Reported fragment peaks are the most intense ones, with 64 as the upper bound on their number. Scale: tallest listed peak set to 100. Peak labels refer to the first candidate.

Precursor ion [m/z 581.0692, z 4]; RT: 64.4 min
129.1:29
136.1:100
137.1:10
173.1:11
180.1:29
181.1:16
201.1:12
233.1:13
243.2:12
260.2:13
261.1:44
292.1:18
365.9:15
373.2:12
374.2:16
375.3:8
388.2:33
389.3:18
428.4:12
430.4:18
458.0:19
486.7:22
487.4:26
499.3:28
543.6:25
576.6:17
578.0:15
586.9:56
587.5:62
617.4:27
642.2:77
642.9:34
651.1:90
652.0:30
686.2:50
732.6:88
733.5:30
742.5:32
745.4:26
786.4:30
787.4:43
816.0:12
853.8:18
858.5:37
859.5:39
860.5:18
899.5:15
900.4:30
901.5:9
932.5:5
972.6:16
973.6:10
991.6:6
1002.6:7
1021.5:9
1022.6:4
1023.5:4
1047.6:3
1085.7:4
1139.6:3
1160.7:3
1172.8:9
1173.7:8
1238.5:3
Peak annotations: y2 +LK (260.2); y3^2 +V (180.1); y7 (745.4); y10 +AN[Deamidated]A (1002.6); y12 +AV (1172.8); y12^2 (586.9); y13^2 +K (651.1); y14^2 +A (686.2); y16^2 +SL (786.4); b9 (1021.5); y1-18 (129.1); y2-17 (243.2); b8-18 (932.5); b3-18 or y7^2 (373.2); parent-18^4 (576.6); y12 M+1 (1173.7)
Hits:
* FQDVLM[Oxidation]SLAKAVAN[Deamidated]AAAMLVLK (95%)
PTMs: oxidation on M6 and deamidation on N14; Molecular formula: C104H177N25O30S2; Precursor mass error: -2.5 ppm; Explained intensity: 26%; Bonds covered: 8 of 21; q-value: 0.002; Protein match: Talin-2 (Tln2, Q71LX4); Location: 668-689; Protein's organism: Mus musculus; Measured neutral mass: 2320.248 Da; Order not shown by the fragments: F1-M6, S7-L8, A11-V12, A13-A15, A16-L19, L21-K22

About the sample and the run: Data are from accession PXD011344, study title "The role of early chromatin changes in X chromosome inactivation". Sampled organism(s): Mus musculus. Proteolysis: trypsin. Setup: Orbitrap Fusion, HCD. Low-resolution MS/MS; allow 0.5 m/z on fragment masses.